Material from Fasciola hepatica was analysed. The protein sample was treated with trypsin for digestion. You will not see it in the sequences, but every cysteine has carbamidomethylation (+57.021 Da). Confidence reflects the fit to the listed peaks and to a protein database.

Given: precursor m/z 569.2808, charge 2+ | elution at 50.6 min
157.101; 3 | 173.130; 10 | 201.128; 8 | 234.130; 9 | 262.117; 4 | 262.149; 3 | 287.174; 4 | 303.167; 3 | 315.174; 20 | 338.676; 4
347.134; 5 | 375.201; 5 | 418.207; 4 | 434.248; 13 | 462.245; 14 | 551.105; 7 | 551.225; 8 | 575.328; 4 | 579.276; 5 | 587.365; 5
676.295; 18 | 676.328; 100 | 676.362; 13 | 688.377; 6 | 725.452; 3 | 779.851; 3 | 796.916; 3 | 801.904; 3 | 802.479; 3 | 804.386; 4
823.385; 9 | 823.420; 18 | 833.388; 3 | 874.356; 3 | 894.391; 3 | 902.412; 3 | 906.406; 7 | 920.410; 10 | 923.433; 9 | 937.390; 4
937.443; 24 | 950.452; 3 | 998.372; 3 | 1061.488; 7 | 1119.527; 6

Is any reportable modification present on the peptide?
The answer is no.

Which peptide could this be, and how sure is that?
SLNFPSTESR, 99%

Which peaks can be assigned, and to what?
a2	173.130
y2	262.149
a3	287.174
internal LNF	375.201
y5	579.276
y6	676.328
y7	823.385
y8-NH3	920.410
y8	937.443